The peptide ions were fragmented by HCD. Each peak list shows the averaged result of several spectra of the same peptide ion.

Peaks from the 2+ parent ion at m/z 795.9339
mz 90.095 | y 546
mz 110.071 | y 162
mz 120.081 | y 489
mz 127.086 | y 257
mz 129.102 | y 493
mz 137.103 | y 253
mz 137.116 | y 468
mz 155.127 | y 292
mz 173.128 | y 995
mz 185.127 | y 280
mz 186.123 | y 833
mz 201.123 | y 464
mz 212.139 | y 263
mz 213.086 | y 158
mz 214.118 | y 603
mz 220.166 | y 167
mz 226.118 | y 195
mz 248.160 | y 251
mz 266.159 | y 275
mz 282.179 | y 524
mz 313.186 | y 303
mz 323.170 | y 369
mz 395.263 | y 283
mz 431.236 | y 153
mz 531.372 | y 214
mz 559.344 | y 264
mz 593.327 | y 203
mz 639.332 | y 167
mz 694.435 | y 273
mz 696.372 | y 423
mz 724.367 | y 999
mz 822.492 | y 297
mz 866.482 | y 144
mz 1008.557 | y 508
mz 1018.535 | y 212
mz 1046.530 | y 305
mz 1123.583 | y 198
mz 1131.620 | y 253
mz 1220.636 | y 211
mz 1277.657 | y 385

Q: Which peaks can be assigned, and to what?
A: 185.127 -> y1, 282.179 -> y2, 395.263 -> y3, 531.372 -> y4, 694.435 -> y5, 822.492 -> y6, 1008.557 -> y8, 1123.583 -> y9, 1220.636 -> y10, 1277.657 -> y11, 639.332 -> y11^2, 201.123 -> b2, 173.128 -> a2

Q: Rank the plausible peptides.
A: SLIGPDGEQYK[Label:13C(6)15N(2)]LPR[Label:13C(6)15N(4)] [confident]

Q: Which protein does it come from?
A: Aerobic respiration control protein ArcA (arcA, P0A9Q1), residues 150 to 163.

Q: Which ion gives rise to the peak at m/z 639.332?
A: Identity of m/z 639.332: y11^2 - the last 11 residues (GPDGEQYKLPR), charge 2+.

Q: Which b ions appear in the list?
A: b2.

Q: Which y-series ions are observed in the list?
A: y1, y2, y3, y4, y5, y6, y8, y9, y10 and y11.